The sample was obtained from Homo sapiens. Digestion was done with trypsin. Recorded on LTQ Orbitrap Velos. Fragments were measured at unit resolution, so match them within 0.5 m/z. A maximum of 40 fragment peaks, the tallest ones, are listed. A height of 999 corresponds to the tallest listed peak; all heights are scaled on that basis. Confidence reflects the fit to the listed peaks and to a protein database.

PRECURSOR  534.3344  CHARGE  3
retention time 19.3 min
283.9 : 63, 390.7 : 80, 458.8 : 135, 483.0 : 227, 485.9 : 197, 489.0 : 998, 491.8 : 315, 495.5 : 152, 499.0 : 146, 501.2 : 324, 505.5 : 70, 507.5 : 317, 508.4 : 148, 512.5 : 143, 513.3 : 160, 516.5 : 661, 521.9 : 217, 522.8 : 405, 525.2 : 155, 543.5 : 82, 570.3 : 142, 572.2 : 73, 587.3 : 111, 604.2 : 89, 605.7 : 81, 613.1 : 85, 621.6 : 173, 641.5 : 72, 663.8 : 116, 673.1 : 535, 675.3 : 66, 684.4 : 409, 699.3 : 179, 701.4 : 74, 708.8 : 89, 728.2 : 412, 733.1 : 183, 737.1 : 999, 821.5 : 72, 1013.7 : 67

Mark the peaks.
b7++ 390.7
y9-H2O++ 458.8
b14+++ or y14-H2O+++ 485.9
y14+++ 491.8
b9-H2O++ 499.0
y10-H2O++ or b9++ 507.5
y10++ 516.5
b5+ or y6-NH3+ 570.3
y6+ 587.3
b11++ 621.6
y13++ 673.1
b13++ 699.3
b14++ 728.2
y14++ 737.1
y8+ 821.5
y10-H2O+ 1013.7

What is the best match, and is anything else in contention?
* KKNAKPLSFKVGVGK	99%

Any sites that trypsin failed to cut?
3 in total, after K1, K2 and K10.